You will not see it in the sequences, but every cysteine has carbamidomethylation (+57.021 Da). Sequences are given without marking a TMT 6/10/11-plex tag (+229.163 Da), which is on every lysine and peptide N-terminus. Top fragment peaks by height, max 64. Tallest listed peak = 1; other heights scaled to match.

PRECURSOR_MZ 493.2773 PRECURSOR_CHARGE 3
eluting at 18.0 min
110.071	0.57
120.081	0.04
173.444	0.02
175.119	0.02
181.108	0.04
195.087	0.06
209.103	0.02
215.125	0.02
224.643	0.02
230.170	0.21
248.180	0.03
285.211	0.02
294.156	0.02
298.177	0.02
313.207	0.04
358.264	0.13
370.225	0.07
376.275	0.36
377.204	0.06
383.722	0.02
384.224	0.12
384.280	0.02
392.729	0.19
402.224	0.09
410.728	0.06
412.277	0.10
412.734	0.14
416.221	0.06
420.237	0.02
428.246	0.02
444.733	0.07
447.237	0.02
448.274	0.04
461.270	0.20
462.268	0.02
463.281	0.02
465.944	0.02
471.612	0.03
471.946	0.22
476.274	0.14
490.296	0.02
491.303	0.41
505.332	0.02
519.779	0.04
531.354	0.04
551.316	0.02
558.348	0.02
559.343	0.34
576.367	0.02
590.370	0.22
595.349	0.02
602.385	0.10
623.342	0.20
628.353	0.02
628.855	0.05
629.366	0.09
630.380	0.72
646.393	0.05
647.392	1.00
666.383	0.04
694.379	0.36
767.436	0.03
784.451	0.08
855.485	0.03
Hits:
  M[+15.9949]VFAHGVDK (99%)
Modified residues: oxidation on M1
Formula: C61[13C]8H110N14[15N]2O17S
Monoisotopic mass: 1476.8165 Da
Error: -4.3 ppm
Share of listed intensity explained: 79%
Explained peaks:
376.275	y1
491.303	y2
590.370	y3
647.392	y4
784.451	y5
392.729	y5^2
855.485	y6
428.246	y6^2
551.316	y8^2
377.204	b1
476.274	b2
623.342	b3
694.379	b4
416.221	b5^2
444.733	b6^2
358.264	y1-H2O
383.722	y5-H2O^2
412.277	b2-CH4SO
559.343	b3-CH4SO
630.380	b4-CH4SO
767.436	b5-CH4SO
595.349	a3
666.383	a4
471.946	prec-CH4SO^3
181.108	internal-AH-CO
195.087	internal-HG
209.103	internal-AH
294.156	internal-HGV
110.071	Imm-H
120.081	Imm-F
230.170	intact tag

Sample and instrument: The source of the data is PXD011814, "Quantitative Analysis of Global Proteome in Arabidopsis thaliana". Sample origin: Arabidopsis thaliana. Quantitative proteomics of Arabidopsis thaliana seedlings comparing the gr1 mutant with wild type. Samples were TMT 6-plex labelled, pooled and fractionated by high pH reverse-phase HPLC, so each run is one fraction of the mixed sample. Experimental condition: material: seedling. Digestion was done with trypsin. The instrument was Q Exactive, and the fragmentation method was HCD.